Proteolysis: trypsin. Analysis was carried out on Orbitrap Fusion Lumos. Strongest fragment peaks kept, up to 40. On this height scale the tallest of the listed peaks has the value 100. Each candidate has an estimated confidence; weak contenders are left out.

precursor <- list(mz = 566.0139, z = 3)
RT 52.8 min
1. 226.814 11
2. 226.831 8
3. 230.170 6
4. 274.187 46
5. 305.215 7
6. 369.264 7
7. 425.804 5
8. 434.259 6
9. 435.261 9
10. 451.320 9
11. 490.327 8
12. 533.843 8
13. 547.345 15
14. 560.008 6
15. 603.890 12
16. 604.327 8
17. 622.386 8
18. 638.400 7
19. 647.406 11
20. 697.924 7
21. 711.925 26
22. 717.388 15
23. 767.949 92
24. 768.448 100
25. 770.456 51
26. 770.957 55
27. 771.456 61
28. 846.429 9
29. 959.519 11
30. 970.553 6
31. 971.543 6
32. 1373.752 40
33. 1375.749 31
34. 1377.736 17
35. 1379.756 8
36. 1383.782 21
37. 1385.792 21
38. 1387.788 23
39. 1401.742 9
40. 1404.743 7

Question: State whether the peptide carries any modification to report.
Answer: Affirmative: a TMTpro tag on the N-terminus and a TMTpro tag on K1.

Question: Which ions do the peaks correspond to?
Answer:
mz,ion
274.187,y2
717.388,y6
846.429,y7
959.519,y8
369.264,b1^2
425.804,b2^2
490.327,b3^2
547.345,b4^2
603.890,b5^2
647.406,b6^2
711.925,b7^2
638.400,b6-18^2
560.008,prec-18^3
305.215,cleaved tag

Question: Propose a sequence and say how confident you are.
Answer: [TMTpro]-K[TMTpro]IENLSEVR - near certain

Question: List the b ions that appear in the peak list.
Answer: b1, b2, b3, b4, b5, b6 and b7.

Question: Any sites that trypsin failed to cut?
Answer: The enzyme failed to cut after K1, giving a count of 1.

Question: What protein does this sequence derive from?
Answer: Sensory/regulatory protein RpfC (Bd0596, Q6MQ84), residues 258 to 266.